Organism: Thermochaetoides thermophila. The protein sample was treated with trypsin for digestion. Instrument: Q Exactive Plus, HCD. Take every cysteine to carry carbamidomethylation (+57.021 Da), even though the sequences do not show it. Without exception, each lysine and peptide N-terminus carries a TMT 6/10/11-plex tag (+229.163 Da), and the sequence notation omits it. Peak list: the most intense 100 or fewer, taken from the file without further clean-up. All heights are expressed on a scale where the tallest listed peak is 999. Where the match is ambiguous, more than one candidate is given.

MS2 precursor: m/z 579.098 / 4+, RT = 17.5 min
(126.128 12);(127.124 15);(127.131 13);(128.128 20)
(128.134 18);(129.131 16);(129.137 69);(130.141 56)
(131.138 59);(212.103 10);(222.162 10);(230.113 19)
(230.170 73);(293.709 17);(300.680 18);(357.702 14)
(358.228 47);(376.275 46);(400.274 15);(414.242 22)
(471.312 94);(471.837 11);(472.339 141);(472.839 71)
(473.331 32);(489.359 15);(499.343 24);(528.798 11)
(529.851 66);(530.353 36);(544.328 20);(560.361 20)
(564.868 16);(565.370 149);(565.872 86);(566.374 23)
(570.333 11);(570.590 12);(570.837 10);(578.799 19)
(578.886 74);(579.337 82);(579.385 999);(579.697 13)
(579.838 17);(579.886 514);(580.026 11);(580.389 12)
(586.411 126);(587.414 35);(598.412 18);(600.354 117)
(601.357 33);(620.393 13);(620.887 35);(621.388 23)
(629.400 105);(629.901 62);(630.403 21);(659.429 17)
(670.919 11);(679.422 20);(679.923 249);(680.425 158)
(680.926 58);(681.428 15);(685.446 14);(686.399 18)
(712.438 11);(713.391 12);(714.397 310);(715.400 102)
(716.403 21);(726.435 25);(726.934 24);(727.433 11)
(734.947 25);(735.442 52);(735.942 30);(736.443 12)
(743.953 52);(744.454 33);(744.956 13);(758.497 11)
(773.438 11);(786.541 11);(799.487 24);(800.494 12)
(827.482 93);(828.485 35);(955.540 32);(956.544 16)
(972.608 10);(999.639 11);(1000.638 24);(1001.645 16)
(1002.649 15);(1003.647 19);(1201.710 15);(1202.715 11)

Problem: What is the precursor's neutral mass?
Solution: Computed: 2312.363 Da. Method: (m/z − 1.00728) × 4.

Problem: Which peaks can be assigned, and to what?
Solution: 376.275 = y1 +K; 489.359 = y2 +I; 586.411 = y3 +P; 293.709 = y3^2; 472.339 = y4^2 +K; 529.851 = y5^2 +D; 565.370 = y6^2 +A; 629.400 = y7^2 +Q; 679.923 = y8^2 +T; 743.953 = y9^2 +Q; 358.228 = b1 +Q; 471.312 = b2 +I; 600.354 = b3 +E; 714.397 = b4 +N; 827.482 = b5 +L; 955.540 = b6 +Q; 620.393 = y7-H2O^2; 620.887 = y7-NH3^2; 670.919 = y8-H2O^2; 734.947 = y9-H2O^2; 735.442 = y9-NH3^2; 686.399 = a4; 799.487 = a5; 212.103 = int(QT-H2O); 230.113 = int(QT); 544.328 = int(ADK); 230.170 = intact tag; 126.128 = reporter ion; 127.124 = reporter ion; 127.131 = reporter ion; 128.128 = reporter ion; 128.134 = reporter ion; 129.131 = reporter ion; 129.137 = reporter ion; 130.141 = reporter ion; 131.138 = reporter ion; 472.839 = y4^2 isotope; 530.353 = y5^2 isotope; 565.872 = y6^2 isotope; 566.374 = y6^2 2nd isotope; 587.414 = y3 isotope; 601.357 = b3 isotope; 621.388 = y7-NH3^2 isotope; 629.901 = y7^2 isotope; 630.403 = y7^2 2nd isotope; 680.425 = y8^2 isotope; 680.926 = y8^2 2nd isotope; 681.428 = y8^2 3rd isotope; 715.400 = b4 isotope; 716.403 = b4 2nd isotope; 735.942 = y9-NH3^2 isotope; 736.443 = y9-NH3^2 2nd isotope; 744.454 = y9^2 isotope; 744.956 = y9^2 2nd isotope; 800.494 = a5 isotope; 828.485 = b5 isotope; 956.544 = b6 isotope

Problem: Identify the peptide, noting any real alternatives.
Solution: QIENLQTQADKPIK - 99%

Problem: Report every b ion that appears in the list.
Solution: b1, b2, b3, b4, b5 and b6.

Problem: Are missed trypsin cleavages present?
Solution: None present.

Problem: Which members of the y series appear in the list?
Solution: y1, y2, y3, y4, y5, y6, y7, y8 and y9.

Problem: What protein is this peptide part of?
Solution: peptidylprolyl isomerase (CTHT_0046150, G0S9J9, Chaetomium thermophilum), residues 162 to 175.